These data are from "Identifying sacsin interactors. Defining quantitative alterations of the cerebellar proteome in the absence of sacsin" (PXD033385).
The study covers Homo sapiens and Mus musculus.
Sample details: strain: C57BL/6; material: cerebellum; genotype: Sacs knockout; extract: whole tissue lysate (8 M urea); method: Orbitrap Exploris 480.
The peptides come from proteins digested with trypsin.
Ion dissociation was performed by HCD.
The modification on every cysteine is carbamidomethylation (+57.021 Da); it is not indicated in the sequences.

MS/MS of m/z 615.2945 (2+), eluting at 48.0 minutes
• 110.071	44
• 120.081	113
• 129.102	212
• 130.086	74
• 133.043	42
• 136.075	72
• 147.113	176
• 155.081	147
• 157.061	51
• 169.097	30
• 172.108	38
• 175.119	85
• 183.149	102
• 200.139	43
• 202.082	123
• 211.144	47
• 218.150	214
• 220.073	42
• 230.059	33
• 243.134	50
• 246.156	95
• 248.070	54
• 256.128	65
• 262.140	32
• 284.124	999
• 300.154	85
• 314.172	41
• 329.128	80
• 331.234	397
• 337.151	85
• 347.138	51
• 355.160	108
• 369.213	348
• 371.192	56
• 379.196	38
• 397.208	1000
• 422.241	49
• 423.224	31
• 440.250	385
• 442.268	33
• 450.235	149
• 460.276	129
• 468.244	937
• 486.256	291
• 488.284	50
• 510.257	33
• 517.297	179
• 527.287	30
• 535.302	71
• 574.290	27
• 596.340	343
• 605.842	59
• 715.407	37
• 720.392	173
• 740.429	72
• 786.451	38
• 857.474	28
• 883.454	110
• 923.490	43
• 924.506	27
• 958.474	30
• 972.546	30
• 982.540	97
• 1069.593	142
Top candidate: CSVYPLTFDK (90%)
Chemical formula: C56H84N12O17S; Matched intensity: 15%; Cleavages seen: 6 of 9; Precursor neutral mass: 1228.574 Da; Residues whose order the peaks leave open: C1-S2, P5-L6, T7-F8
Matched peaks: y1 147.113; y2 262.140; y4 510.257; y6 720.392; y7 883.454; b2 248.070; b3 347.138; y1-H2O 129.102; y1-NH3 130.086; b2-H2O 230.059; b3-H2O 329.128; a1 133.043; a2 220.073; immonium F 120.081; immonium Y 136.075